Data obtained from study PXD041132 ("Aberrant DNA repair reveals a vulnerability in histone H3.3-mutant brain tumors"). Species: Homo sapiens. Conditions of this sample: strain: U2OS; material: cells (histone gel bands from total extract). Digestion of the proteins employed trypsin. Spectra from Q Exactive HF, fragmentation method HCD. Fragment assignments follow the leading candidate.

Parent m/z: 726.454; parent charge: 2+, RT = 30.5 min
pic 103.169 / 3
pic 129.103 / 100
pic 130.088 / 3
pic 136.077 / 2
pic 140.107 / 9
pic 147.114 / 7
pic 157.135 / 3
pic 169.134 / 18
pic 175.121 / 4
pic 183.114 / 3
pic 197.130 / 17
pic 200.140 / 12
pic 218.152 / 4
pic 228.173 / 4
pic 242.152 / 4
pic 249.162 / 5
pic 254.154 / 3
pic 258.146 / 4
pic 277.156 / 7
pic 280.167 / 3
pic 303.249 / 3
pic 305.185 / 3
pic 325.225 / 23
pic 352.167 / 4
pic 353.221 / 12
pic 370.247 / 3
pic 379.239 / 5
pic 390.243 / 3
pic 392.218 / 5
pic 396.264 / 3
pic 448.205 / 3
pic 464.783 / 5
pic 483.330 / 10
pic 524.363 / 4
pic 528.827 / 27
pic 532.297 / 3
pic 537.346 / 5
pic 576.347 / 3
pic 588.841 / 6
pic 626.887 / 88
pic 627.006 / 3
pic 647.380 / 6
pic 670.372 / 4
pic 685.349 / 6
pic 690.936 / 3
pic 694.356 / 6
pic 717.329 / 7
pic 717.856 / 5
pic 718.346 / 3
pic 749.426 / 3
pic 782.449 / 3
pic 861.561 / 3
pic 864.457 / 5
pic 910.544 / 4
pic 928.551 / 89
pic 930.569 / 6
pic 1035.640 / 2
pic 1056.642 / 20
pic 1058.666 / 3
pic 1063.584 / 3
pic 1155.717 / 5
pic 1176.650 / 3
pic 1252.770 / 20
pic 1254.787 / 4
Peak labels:
m/z 147.114: y1+ +K
m/z 218.152: y2+ +A
m/z 305.185: y3+ +S
m/z 392.218: y4+ +S
m/z 576.347: y5+ +K[+56.0262]
m/z 647.380: y6+ +A
m/z 928.551: y8+ +PK[+56.0262]
m/z 464.783: y8++
m/z 1056.642: y9+ +K
m/z 528.827: y9++
m/z 1155.717: y10+ +V
m/z 1252.770: y11+ +P
m/z 626.887: y11++
m/z 690.936: y12++ +K
m/z 200.140: b2+ +AK
m/z 396.264: b4+ +PV
m/z 524.363: b5+ +K
m/z 129.103: y1-H2O+
m/z 130.088: y1-NH3+
m/z 910.544: y8-H2O+
m/z 183.114: b2-NH3+
m/z 280.167: b3-NH3+
m/z 379.239: b4-NH3+
m/z 169.134: internal PV-CO
m/z 197.130: internal PV
m/z 228.173: internal VK
m/z 325.225: internal KPV
m/z 353.221: internal PK[+56.0262]A
m/z 537.346: internal PK[+56.0262]AK[+56.0262]
Candidate: AKPVKPK[+56.0262]AK[+56.0262]SSAK
Chance of being right: 0.85
Could also be: none of these (prob. 0.15)
Molecular formula: C66H118N18O18
Calculated monoisotopic mass: 1450.8871 Da
Intensity explained: 78%
Bond coverage: 11 of 12
Species: Homo sapiens
Neutral mass: 1450.893 Da